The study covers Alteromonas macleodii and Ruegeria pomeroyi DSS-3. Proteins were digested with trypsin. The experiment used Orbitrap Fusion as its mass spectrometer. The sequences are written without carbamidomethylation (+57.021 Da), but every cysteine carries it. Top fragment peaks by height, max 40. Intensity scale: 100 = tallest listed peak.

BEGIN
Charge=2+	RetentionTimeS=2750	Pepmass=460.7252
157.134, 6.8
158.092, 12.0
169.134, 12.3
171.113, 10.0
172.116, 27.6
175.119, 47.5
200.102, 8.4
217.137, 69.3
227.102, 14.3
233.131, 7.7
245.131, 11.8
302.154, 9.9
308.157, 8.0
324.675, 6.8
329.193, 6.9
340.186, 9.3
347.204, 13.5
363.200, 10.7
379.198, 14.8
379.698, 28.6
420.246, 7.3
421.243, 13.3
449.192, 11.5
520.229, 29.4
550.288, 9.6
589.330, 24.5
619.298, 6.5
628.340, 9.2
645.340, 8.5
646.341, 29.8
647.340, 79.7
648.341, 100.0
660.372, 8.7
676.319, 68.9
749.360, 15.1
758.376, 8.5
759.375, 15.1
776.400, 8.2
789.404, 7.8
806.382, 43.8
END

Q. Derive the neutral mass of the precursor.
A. The neutral mass is 919.436 Da, from (m/z − 1.00728) × 2.

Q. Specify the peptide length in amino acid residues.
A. Peptide length = 9 residues.

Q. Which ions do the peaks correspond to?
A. y1 +R = 175.119, y4 +GCG = 449.192, y5 +A = 520.229, y6 +V = 619.298, y7 +G = 676.319, y8 +I = 789.404, b2 +MI = 245.131, b3 +G = 302.154, y1-NH3 = 158.092, a2 = 217.137

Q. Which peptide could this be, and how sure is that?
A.
1. MIGVAGCGR, probability 99%

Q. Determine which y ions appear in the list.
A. y1, y4, y5, y6, y7 and y8.

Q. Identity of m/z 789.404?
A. Assignment for m/z 789.404: y8, i.e. the last 8 residues (IGVAGCGR), charge 1+.